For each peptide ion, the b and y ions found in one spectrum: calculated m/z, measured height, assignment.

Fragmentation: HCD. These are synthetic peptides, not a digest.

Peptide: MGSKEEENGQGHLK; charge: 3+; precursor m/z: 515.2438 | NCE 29
BEGIN PEAKS
147.113;12 y1
189.069;9 b2
260.197;11 y2
276.101;1 b3
291.672;2 y5(2+)
320.182;6 y6(2+)
377.204;6 y7(2+)
396.166;2 b7(2+)
397.256;4 y3
453.187;1 b8(2+)
454.277;21 y4
481.698;4 b9(2+)
570.768;1 y10(2+)
582.336;8 y5
634.815;7 y11(2+)
639.357;25 y6
642.767;7 b12(2+)
662.281;6 b6
678.331;17 y12(2+)
706.842;100 y13(2+)
753.400;14 y7
791.324;10 b7
882.443;5 y8
962.388;2 b9
1011.485;4 y9
1140.528;7 y10
END PEAKS

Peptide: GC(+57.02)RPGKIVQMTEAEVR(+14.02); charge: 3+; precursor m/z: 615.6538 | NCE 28
BEGIN PEAKS
189.135;19 y1
288.203;56 y2
374.160;29 b3
385.211;14 b7(2+)
417.246;12 y3
434.745;16 b8(2+)
488.283;39 y4
498.774;10 b9(2+)
564.294;14 b10(2+)
617.325;18 y5
656.330;35 b6
718.373;100 y6
769.414;16 b7
779.379;15 b14(2+)
849.413;89 y7
977.472;54 y8
1076.541;13 y9
END PEAKS

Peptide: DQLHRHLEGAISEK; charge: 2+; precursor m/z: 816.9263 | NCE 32
BEGIN PEAKS
147.113;41 y1
244.093;32 b2
276.155;28 y2
363.187;86 y3
476.271;26 y4
515.265;40 b8(2+)
543.776;37 b9(2+)
579.294;100 b10(2+)
604.330;38 y6
635.836;25 b11(2+)
650.337;21 b5
759.413;59 y13(2+)
1029.522;23 b8
1139.617;22 y10
1157.581;41 b10
1276.676;17 y11
END PEAKS

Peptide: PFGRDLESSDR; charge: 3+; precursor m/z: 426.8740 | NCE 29
BEGIN PEAKS
175.119;8 y1
245.128;1 b2
287.143;4 b5(2+)
377.178;1 y3
408.206;2 b7(2+)
464.210;8 y4
517.747;35 y9(2+)
573.278;1 b5
591.281;100 y10(2+)
593.253;3 y5
706.337;3 y6
821.364;2 y7
END PEAKS

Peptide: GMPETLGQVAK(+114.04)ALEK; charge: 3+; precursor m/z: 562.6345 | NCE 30
BEGIN PEAKS
147.113;9 y1
189.069;14 b2
276.155;10 y2
351.711;2 y5(2+)
387.229;13 y6(2+)
389.239;7 y3
436.764;10 y7(2+)
460.277;17 y4
529.304;3 y9(2+)
585.846;3 y10(2+)
636.370;9 y11(2+)
700.891;6 y12(2+)
702.414;27 y5
749.417;100 y13(2+)
773.452;52 y6
872.520;17 y7
1000.579;4 y8
1057.600;17 y9
1170.684;4 y10
1271.732;6 y11
END PEAKS

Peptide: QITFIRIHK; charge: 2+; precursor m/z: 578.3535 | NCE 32
BEGIN PEAKS
147.113;24 y1
242.150;16 b2
284.172;9 y2
343.198;4 b3
397.256;3 y3
407.258;4 y6(2+)
457.782;10 y7(2+)
505.301;15 b8(2+)
514.324;4 y8(2+)
553.357;16 y4
666.441;17 y5
759.451;4 b6
813.509;25 y6
872.535;5 b7
914.557;100 y7
1009.594;11 b8
END PEAKS

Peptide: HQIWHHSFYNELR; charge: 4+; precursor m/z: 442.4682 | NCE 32
BEGIN PEAKS
175.119;84 y1
266.125;42 b2
283.148;4 b4(2+)
288.203;100 y2
351.677;6 b5(2+)
379.209;28 b3
417.246;62 y3
420.207;54 b6(2+)
463.723;84 b7(2+)
464.730;6 y7(2+)
531.289;86 y4
537.257;41 b8(2+)
565.288;8 b4
675.810;9 b10(2+)
694.352;20 y5
702.347;58 b5
END PEAKS

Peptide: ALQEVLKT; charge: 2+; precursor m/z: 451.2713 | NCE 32
BEGIN PEAKS
120.066;32 y1
185.128;89 b2
248.160;98 y2
313.187;28 b3
359.211;9 y6(2+)
361.245;42 y3
415.753;11 y7(2+)
460.313;30 y4
541.298;21 b5
589.356;66 y5
654.382;11 b6
717.414;100 y6
830.498;15 y7
END PEAKS

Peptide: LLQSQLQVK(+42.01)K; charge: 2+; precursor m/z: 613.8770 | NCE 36
BEGIN PEAKS
147.113;53 y1
227.175;27 b2
317.218;100 y2
355.234;9 b3
416.287;45 y3
544.345;28 y4
657.429;30 y5
785.488;8 y6
872.520;55 y7
1000.579;26 y8
END PEAKS

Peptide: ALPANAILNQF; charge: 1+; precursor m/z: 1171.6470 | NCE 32
BEGIN PEAKS
185.128;4 b2
282.181;12 b3
294.145;8 y2
353.218;4 b4
408.188;20 y3
467.261;100 b5
521.272;69 y4
538.298;90 b6
634.356;31 y5
651.382;33 b7
764.466;4 b8
987.526;4 y9
END PEAKS